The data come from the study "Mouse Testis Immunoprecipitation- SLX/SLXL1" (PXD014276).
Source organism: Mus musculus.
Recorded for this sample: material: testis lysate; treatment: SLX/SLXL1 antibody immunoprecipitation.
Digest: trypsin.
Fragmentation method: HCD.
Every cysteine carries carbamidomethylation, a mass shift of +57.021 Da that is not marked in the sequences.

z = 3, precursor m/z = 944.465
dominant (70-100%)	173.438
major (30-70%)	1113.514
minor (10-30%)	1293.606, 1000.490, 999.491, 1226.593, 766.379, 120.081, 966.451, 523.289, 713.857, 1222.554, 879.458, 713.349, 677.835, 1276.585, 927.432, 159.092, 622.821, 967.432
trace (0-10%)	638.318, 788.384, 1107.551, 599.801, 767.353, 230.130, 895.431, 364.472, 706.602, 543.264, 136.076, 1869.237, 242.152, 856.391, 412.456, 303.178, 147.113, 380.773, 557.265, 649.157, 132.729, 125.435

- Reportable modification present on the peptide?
  No.

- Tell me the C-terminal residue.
  Lysine, K.

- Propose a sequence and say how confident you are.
  WALGDHSQAFLQAIADNNIQDYNVK (confidence 0.99)

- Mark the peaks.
  120.08 imm(F), 136.08 imm(Y), 147.11 y1, 159.09 imm(W), 230.13 a2, 242.15 internal LQ, 523.29 y4, 543.26 b5, 557.27 b10²⁺, 638.32 y5, 677.84 b12²⁺, 713.35 b13²⁺, 713.86 b13²⁺ isotope, 766.38 y6, 767.35 b7, 879.46 y7, 966.45 b9, 1107.55 y9, 1113.51 b10, 1222.55 y10, 1226.59 b11, 1276.59 y11-NH3, 1293.61 y11